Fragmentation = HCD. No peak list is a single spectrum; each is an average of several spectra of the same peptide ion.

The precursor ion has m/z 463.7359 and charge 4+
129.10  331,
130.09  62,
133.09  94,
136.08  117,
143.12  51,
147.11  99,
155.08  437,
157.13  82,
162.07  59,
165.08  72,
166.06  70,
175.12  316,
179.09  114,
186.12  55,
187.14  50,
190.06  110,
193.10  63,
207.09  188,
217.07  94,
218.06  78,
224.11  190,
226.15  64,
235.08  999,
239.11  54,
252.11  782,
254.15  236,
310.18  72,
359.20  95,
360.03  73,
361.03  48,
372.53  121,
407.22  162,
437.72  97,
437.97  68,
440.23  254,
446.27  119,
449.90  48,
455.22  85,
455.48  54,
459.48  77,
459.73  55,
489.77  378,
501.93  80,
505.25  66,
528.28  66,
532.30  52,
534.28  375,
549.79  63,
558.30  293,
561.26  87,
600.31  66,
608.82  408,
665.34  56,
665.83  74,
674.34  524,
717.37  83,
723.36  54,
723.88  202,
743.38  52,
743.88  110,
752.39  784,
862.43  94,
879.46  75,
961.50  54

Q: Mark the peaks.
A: int. PG (155.08) | y1 (175.12) | int. C(+57.02)G-CO (190.06) | int. C(+57.02)G (218.06) | a2 (224.11) | b2-NH3 (235.08) | int. TH (239.11) | b2 (252.11) | int. PGV (254.15) | y9^3+ (372.53) | y7^2+ (440.23) | y11^3+ (449.90) | precursor-NH3^4+ (459.48) | precursor-NH3^4+ 13C (459.73) | y8^2+ (489.77) | y13^3+ (501.93) | b5 (505.25) | y4-NH3 (532.30) | y14^3+ (534.28) | y9-NH3^2+ (549.79) | y9^2+ (558.30) | y10-NH3^2+ (600.31) | y10^2+ (608.82) | y11-H2O^2+ (665.34) | y11-NH3^2+ (665.83) | y11^2+ (674.34) | y12^2+ (723.88) | y13-H2O^2+ (743.38) | y13-NH3^2+ (743.88) | y13^2+ (752.39) | y7-NH3 (862.43) | y7 (879.46) | y8-NH3 (961.50)

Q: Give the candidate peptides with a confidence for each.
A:
  NHPGVMTHVC(+57.02)GLFARR | 99%

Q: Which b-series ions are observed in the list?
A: b2 and b5.

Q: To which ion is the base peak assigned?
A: That's b2-NH3 at m/z 235.08, in other words the first 2 residues (NH), charge 1+ after loss of ammonia.

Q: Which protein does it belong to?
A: Acetolactate synthase isozyme 1 small subunit (ilvN, P0ADF8), residues 17 to 32.

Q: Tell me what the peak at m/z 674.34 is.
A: The ion y11^2+ accounts for m/z 674.34: the last 11 residues (MTHVCGLFARR), charge 2+.